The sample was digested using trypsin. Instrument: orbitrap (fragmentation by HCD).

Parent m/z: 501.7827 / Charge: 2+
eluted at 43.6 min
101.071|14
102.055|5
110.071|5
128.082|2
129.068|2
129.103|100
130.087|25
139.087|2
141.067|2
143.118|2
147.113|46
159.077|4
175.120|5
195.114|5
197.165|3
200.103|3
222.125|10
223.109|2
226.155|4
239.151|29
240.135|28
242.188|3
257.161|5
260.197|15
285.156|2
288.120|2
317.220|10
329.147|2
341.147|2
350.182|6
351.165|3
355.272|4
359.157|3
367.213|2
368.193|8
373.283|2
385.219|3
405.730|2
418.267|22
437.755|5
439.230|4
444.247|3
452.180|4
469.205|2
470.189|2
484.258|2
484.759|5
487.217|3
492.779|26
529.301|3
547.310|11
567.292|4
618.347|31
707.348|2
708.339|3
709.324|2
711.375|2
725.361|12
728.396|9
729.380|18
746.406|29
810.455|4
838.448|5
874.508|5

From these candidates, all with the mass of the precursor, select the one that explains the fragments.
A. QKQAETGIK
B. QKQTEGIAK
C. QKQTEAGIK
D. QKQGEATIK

The answer is A.

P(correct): 99%
Peaks accounted for: y1-H2O = 129.103, y1 = 147.113, y6 = 618.347, b2-H2O = 239.151, y7 = 746.406, b2-NH3 = 240.135, precursor-H2O²⁺ = 492.779, y1-NH3 = 130.087, y4 = 418.267, y7-NH3 = 729.380, y2 = 260.197, a1 = 101.071, b7-H2O = 725.361, y5 = 547.310, y3 = 317.220, y7-H2O = 728.396, b3-NH3 = 368.193, y8²⁺ = 437.755, b2 = 257.161, b8-H2O = 838.448, y8 = 874.508, imm. E = 102.055, b4-NH3 = 439.230, b5-H2O = 567.292, internal TG = 159.077, b3 = 385.219, internal AETG = 359.157, y2-H2O = 242.188, y5-H2O = 529.301, internal QA = 200.103, b3-H2O = 367.213, internal QAE = 329.147, internal TG-H2O = 141.067, internal ETG = 288.120